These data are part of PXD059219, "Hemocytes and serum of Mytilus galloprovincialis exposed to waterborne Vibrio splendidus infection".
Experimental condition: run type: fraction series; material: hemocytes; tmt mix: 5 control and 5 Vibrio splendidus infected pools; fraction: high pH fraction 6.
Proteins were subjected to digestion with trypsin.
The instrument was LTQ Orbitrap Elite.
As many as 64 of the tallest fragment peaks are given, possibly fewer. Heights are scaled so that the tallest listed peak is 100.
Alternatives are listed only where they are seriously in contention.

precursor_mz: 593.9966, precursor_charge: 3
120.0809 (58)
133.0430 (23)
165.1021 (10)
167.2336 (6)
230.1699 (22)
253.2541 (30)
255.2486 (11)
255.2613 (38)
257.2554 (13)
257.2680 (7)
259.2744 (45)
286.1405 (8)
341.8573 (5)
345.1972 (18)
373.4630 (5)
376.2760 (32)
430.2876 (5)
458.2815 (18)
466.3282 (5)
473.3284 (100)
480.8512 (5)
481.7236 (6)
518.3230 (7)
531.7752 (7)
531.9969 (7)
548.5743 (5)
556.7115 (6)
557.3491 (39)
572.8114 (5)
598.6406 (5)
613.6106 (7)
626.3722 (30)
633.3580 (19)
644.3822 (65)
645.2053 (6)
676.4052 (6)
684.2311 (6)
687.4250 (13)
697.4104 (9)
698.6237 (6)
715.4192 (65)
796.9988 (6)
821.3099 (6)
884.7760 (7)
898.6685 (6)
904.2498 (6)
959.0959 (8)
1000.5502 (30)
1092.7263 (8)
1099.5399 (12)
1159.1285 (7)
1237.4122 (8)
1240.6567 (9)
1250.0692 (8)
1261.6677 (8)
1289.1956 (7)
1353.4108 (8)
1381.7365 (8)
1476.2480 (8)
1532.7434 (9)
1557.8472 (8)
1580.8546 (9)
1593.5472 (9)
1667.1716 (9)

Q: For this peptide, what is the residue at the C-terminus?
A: Lysine, K.

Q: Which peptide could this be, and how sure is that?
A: [+229.1629]-DLVSAIGDFC[+57.0215]PK[+229.1629]
P(correct): 99%
Runners-up: none found

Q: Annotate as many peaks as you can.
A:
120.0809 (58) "F immonium"
133.0430 (23) "C(cam) immonium"
165.1021 (10) "unassigned"
167.2336 (6) "unassigned"
230.1699 (22) "tag ion"
253.2541 (30) "unassigned"
255.2486 (11) "unassigned"
255.2613 (38) "unassigned"
257.2554 (13) "unassigned"
257.2680 (7) "unassigned"
259.2744 (45) "unassigned"
286.1405 (8) "internal IGD"
341.8573 (5) "unassigned"
345.1972 (18) "b1"
373.4630 (5) "unassigned"
376.2760 (32) "y1"
430.2876 (5) "a2"
458.2815 (18) "b2"
466.3282 (5) "unassigned"
473.3284 (100) "y2"
480.8512 (5) "unassigned"
481.7236 (6) "unassigned"
518.3230 (7) "unassigned"
531.7752 (7) "unassigned"
531.9969 (7) "unassigned"
548.5743 (5) "unassigned"
556.7115 (6) "unassigned"
557.3491 (39) "b3"
572.8114 (5) "unassigned"
598.6406 (5) "unassigned"
613.6106 (7) "unassigned"
626.3722 (30) "b4-H2O"
633.3580 (19) "y3"
644.3822 (65) "b4"
645.2053 (6) "unassigned"
676.4052 (6) "unassigned"
684.2311 (6) "unassigned"
687.4250 (13) "a5"
697.4104 (9) "b5-H2O"
698.6237 (6) "unassigned"
715.4192 (65) "b5"
796.9988 (6) "unassigned"
821.3099 (6) "unassigned"
884.7760 (7) "unassigned"
898.6685 (6) "unassigned"
904.2498 (6) "unassigned"
959.0959 (8) "unassigned"
1000.5502 (30) "b8"
1092.7263 (8) "unassigned"
1099.5399 (12) "unassigned"
1159.1285 (7) "unassigned"
1237.4122 (8) "unassigned"
1240.6567 (9) "unassigned"
1250.0692 (8) "unassigned"
1261.6677 (8) "unassigned"
1289.1956 (7) "unassigned"
1353.4108 (8) "unassigned"
1381.7365 (8) "unassigned"
1476.2480 (8) "unassigned"
1532.7434 (9) "unassigned"
1557.8472 (8) "unassigned"
1580.8546 (9) "unassigned"
1593.5472 (9) "unassigned"
1667.1716 (9) "unassigned"

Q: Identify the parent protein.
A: Malate dehydrogenase (MGAL_10B042068, A0A8B6C2Y2), residues 127 to 138.

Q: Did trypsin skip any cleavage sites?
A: No.

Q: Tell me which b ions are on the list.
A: b1, b2, b3, b4, b5 and b8.